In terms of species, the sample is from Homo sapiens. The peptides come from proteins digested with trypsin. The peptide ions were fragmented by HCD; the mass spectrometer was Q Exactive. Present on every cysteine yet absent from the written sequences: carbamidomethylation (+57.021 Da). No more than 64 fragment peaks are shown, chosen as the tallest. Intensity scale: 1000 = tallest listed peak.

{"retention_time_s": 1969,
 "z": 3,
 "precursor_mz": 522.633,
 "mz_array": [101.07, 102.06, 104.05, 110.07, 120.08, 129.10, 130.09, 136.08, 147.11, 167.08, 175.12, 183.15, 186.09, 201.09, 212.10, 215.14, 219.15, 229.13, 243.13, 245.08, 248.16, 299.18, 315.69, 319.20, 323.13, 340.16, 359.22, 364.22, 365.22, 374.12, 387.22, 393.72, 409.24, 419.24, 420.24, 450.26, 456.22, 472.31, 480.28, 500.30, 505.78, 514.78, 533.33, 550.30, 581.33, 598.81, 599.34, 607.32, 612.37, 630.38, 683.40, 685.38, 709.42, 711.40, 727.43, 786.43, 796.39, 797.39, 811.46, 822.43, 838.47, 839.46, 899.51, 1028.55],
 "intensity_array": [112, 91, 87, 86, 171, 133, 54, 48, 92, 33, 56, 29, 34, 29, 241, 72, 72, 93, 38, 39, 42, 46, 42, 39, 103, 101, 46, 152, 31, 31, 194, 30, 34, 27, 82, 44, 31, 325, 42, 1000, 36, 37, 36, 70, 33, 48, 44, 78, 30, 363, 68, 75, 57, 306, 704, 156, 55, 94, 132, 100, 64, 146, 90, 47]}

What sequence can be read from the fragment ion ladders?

Neutral mass 1564.877 Da (precursor m/z 522.633, 3+).

y ladder (C-terminus first), start = water + proton (19.018):
y1 147.11: +128.09 = K
y2 248.16: +101.05 = T
y3 319.20: +71.04 = A
y4 420.24: +101.04 = T
y5 533.33: +113.09 = L/I
y6 630.38: +97.05 = P
y7 727.43: +97.05 = P
From the final y ion to the full peptide (MH+): 838.45 = a gap (residues unknown)

b ions: N-terminus first, starting mass one proton (1.007):
b ion 387.22: +386.21 = a gap (residues unknown)
b ion 500.30: +113.08 = L/I
b ion 711.40: +211.10 = a mass that would fit N + P
b ion 839.46: +128.06 = Q

Putting the steps together: <386.21>L<211.10>QPPLTATK. This is not a full sequence. L stands for leucine or isoleucine, which have the same mass.

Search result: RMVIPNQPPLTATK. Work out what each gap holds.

- RMV: calculated 386.210, observed 386.21
- PN: calculated 211.096, observed 211.10
Its calculated mass is 1564.876 Da, and the precursor gives 1564.877.

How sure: confident
Fragment matches: 147.11 y1 | 248.16 y2 | 319.20 y3 | 420.24 y4 | 533.33 y5 | 630.38 y6 | 315.69 y6^2 | 727.43 y7 | 364.22 y7^2 | 387.22 b3 | 500.30 b4 | 299.18 b5^2 | 711.40 b6 | 839.46 b7 | 129.10 y1-H2O | 130.09 y1-NH3 | 612.37 y6-H2O | 709.42 y7-H2O | 838.47 y8-NH3 | 419.24 y8-H2O^2 | 581.33 y11-H2O^2 | 822.43 b7-NH3 | 359.22 a3 | 472.31 a4 | 683.40 a6 | 811.46 a7 | 212.10 int PN | 215.14 int LT | 340.16 int PNQ | 409.24 int PPLT | 480.28 int PPLTA | 101.07 immonium Q | 104.05 immonium M